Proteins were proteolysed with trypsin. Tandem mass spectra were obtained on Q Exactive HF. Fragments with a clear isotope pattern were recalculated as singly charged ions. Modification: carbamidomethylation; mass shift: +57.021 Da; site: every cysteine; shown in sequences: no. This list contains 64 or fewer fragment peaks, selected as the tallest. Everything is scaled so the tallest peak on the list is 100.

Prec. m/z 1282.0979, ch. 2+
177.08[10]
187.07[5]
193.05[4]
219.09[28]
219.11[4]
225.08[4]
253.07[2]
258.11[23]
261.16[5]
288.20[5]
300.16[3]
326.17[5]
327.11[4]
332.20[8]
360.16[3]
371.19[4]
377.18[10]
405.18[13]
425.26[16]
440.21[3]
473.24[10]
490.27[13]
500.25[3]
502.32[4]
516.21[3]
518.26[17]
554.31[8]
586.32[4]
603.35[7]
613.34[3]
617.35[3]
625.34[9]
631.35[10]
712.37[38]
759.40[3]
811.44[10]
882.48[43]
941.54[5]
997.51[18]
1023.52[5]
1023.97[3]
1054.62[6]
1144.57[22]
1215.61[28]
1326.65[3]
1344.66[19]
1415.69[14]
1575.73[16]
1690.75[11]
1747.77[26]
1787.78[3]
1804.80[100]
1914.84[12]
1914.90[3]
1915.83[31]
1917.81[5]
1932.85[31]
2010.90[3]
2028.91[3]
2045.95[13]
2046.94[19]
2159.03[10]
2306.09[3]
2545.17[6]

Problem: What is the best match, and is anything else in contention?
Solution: GEAFLLQGGDCAEAFDAVSAEHIR [very high, 99%]

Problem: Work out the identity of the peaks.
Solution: 1804.80 -> y17+, 882.48 -> y8+, 712.37 -> y6+, 1932.85 -> y18+, 1915.83 -> y18-NH3+, 1215.61 -> y11+, 1747.77 -> y16+, 258.11 -> b3+, 1144.57 -> y10+, 1344.66 -> y12+, 997.51 -> y9+, 518.26 -> b5+, 425.26 -> y3+, 1575.73 -> y14+, 1415.69 -> y13+, 2045.95 -> y19+, 405.18 -> b4+, 490.27 -> a5+, 1914.84 -> y18-H2O+, 1690.75 -> y15+, 811.44 -> y7+, 377.18 -> a4+, 631.35 -> b6+, 2159.03 -> y20+, 625.34 -> y5+, 332.20 -> int. AFL, 554.31 -> y4+, 603.35 -> a6+, 187.07 -> b2+, 288.20 -> y2+, 261.16 -> int. FL, 219.11 -> int. AF, 613.34 -> b6-H2O+, 1787.78 -> y17-NH3+, 2306.09 -> y21+, 500.25 -> b5-H2O+, 1326.65 -> y12-H2O+, 759.40 -> b7+, 2028.91 -> y19-NH3+

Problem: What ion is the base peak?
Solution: You are looking at y17+ at m/z 1804.80, which corresponds to the last 17 residues (GGDCAEAFDAVSAEHIR), charge 1+.

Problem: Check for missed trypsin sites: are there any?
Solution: Zero.

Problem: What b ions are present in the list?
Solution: b2, b3, b4, b5, b6 and b7.